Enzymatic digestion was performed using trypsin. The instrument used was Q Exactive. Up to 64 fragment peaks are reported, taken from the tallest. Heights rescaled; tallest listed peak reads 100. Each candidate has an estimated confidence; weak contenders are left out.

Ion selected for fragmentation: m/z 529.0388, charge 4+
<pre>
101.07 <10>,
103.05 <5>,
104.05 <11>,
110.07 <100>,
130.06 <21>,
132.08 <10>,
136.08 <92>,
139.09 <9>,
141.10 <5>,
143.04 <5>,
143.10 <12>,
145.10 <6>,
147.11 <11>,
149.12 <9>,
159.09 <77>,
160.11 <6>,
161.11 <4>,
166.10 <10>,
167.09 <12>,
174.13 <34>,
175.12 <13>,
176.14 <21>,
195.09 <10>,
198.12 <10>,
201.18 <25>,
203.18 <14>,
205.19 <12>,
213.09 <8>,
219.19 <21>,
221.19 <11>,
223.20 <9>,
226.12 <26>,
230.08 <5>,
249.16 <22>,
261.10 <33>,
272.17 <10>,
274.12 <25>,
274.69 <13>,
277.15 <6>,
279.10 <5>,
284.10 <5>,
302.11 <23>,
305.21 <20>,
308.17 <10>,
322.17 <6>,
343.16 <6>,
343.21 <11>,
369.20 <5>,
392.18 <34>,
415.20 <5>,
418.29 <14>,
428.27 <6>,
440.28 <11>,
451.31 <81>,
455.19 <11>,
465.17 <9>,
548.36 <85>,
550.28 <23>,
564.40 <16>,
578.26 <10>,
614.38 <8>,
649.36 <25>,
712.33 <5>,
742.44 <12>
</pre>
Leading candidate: LYDWIPQNDLLGHPK[+304.2054] 0.99
Formula: C92[13C]7H149N24[15N]O26
Precursor error: -2.4 ppm
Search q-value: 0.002
Order taken from the database: L1-Y2, I5-L10
Labelled peaks: 101.07 [imm Q]; 110.07 [imm H]; 136.08 [imm Y]; 159.09 [imm W]; 167.09 [int. GH-CO]; 195.09 [int. GH]; 226.12 [int. PQ]; 249.16 [a2]; 274.69 [y2^2+]; 277.15 [b2]; 279.10 [int. YD]; 305.21 [intact tag]; 308.17 [int. LGH]; 343.16 [int. NDL]; 343.21 [y3^2+]; 392.18 [b3]; 415.20 [int. DWI]; 428.27 [y5^2+]; 451.31 [y1]; 465.17 [int. YDW]; 548.36 [y2]; 578.26 [b4]; 742.44 [y4]